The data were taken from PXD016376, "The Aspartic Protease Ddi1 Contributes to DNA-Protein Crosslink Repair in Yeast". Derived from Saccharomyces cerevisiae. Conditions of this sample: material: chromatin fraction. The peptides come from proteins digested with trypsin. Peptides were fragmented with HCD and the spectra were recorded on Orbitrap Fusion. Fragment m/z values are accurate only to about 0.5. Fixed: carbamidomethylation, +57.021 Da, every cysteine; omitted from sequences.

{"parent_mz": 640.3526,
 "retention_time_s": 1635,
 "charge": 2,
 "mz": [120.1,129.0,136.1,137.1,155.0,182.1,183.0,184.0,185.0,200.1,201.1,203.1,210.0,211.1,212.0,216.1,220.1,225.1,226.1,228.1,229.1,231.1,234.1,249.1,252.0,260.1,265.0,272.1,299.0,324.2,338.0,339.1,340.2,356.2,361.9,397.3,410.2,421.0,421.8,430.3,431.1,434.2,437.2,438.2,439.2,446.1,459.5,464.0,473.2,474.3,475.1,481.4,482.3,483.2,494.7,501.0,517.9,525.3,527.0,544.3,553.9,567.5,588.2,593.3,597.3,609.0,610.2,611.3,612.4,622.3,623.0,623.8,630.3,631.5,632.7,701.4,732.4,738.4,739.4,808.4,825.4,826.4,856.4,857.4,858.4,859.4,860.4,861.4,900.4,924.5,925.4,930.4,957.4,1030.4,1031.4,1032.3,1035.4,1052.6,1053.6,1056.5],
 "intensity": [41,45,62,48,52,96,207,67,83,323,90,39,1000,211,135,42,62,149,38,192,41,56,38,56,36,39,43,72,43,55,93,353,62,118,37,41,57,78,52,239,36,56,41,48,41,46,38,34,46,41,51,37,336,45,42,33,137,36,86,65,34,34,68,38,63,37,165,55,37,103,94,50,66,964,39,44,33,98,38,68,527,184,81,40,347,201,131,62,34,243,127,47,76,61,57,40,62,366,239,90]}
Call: QVQVSQQPLSR[Label:13C(6)15N(4)]
Estimated confidence: 0.99
Competing matches: -
Formula: C47[13C]6H92N14[15N]4O18; Precursor mass error: -1.0 ppm; Bond coverage: 8 of 10; Protein: Proteasome component ECM29 (ECM29, P38737); Protein's organism: Saccharomyces cerevisiae; Measured neutral mass: 1278.691 Da; Stretches of unproven order: Q1-V2, P8-L9
Ions assigned: 185.0 y1, 200.1 a2, 210.0 b2-H2O, 228.1 b2, 272.1 y2, 338.0 b3-H2O, 339.1 b3-NH3, 356.2 b3, 437.2 b4-H2O, 438.2 b4-NH3, 482.3 y4, 483.2 y4 M+1, 517.9 y9-H2O^2, 525.3 b5-NH3, 527.0 y9^2, 593.3 y5-NH3, 610.2 y5, 611.3 y5 M+1, 631.5 precursor-H2O^2, 738.4 y6, 739.4 y6 M+1, 808.4 y7-NH3, 825.4 y7, 826.4 y7 M+1, 924.5 y8, 925.4 y8 M+1, 1052.6 y9, 1053.6 y9 M+1